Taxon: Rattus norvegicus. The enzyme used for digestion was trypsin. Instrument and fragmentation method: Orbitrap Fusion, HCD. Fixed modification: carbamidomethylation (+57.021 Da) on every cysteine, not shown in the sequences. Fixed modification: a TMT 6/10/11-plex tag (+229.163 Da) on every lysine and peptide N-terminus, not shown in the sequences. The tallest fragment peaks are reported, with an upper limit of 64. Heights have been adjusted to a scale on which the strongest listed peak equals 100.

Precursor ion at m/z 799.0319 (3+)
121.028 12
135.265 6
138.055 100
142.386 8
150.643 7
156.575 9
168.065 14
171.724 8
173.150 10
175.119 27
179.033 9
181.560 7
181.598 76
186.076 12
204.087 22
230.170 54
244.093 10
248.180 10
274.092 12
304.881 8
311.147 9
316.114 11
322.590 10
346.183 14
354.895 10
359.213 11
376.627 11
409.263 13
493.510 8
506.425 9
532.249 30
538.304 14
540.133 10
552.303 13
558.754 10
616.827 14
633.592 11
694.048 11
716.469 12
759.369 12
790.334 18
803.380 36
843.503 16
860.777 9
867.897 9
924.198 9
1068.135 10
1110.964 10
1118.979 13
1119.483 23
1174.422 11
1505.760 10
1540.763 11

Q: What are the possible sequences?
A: EKEEEEEEDEEGEGNR [99%]

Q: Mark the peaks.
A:
* 175.119 = y1
* 230.170 = intact tag
* 244.093 = GEG internal
* 316.114 = EEG internal
* 346.183 = y3
* 359.213 = b1
* 532.249 = y5
* 552.303 = b5++
* 616.827 = b6++
* 716.469 = b2
* 790.334 = y7
* 803.380 = b9++
* 867.897 = b10++

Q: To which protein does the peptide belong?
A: Periodic tryptophan protein 2 homolog (Pwp2, D3ZV54), residues 240 to 255; number of other genes with the same peptide: 1.

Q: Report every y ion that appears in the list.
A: y1, y3, y5 and y7.

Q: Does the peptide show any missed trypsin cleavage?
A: The number of missed sites is 1: after K2.

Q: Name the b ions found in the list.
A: b1, b2, b5, b6, b9 and b10.